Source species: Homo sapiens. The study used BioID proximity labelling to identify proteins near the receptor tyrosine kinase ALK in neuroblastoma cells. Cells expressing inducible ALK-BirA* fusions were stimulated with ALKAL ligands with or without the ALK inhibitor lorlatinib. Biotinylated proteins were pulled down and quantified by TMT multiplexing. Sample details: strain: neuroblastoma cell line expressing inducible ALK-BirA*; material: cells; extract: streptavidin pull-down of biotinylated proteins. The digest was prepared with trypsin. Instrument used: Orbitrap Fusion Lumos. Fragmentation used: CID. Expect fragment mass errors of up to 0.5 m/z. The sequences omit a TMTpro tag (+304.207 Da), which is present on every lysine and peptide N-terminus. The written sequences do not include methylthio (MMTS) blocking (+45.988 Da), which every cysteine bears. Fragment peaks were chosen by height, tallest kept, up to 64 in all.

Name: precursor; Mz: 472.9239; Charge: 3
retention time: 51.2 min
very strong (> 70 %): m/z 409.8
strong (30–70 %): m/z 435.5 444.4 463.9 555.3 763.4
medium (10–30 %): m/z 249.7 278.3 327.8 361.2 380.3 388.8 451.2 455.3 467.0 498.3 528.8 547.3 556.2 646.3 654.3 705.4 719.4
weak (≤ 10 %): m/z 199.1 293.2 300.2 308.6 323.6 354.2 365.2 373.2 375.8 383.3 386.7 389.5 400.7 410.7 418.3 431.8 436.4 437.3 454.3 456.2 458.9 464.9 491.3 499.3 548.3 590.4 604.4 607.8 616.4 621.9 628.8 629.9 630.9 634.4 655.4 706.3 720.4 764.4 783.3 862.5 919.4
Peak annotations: 361.2 [y2], 498.3 [y3], 249.7 [y3++], 555.3 [y4], 278.3 [y4++], 654.3 [y5], 327.8 [y5++], 783.3 [y6], 435.5 [y7++], 418.3 [b1], 547.3 [b2], 634.4 [b3], 763.4 [b4], 862.5 [b5], 431.8 [b5++], 919.4 [b6], 528.8 [b7++], 621.9 [b8++], 616.4 [b3-H2O], 451.2 [b6-H2O++], 467.0 [p-H2O+++], 499.3 [y3 isotope], 548.3 [b2 isotope], 556.2 [y4 isotope], 655.4 [y5 isotope], 764.4 [b4 isotope]
Potential peptides:
1. LESEVGHWR	very high, 99%
PTMs: only the fixed ones
Calculated mass: 1415.7482 Da
Cleavages seen: 8 of 8
Species: Homo sapiens
Neutral mass: 1415.750 Da
Order not shown by the fragments: none